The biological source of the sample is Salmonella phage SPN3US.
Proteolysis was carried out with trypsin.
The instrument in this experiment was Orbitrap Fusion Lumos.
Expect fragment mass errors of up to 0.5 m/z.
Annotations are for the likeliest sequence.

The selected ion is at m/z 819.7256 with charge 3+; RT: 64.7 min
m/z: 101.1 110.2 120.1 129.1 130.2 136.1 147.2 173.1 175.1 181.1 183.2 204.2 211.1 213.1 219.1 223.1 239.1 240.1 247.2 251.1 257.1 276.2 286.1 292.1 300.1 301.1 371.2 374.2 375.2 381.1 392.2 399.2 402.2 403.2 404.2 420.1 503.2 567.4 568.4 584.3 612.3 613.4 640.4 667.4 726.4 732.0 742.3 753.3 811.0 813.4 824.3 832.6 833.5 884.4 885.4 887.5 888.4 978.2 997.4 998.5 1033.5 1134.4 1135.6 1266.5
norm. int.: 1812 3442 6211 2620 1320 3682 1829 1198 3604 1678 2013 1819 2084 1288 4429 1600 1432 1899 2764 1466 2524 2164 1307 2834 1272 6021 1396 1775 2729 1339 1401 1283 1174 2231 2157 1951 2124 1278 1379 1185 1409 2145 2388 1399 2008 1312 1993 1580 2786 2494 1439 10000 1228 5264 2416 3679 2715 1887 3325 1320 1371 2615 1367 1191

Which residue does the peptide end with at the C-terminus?
The residue is arginine (R).

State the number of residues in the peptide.
The peptide is 21 residues long.

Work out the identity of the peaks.
imm H: 110.2
imm F: 120.1
imm Y: 136.1
y1: 175.1
a2: 219.1
b2: 247.2
y3-H2O: 371.2
b3: 375.2
b4: 503.2
y5: 613.4
y13++: 726.4
y6: 742.3
y7: 813.4
y15++: 832.6
y8: 884.4
y8 isotope: 885.4
y16-H2O++: 887.5
y17++: 978.2
y9: 997.4
y9 isotope: 998.5
y10: 1134.4
y10 isotope: 1135.6

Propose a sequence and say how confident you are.
1. VFQQYQPDSVMHLAAESHVDR	confident, 99%

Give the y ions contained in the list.
y1, y5, y6, y7, y8, y9, y10, y13, y15 and y17.

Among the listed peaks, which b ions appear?
b2, b3 and b4.

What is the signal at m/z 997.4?
The identity of the m/z 997.4 peak is y9: the last 9 residues (LAAESHVDR), charge 1+.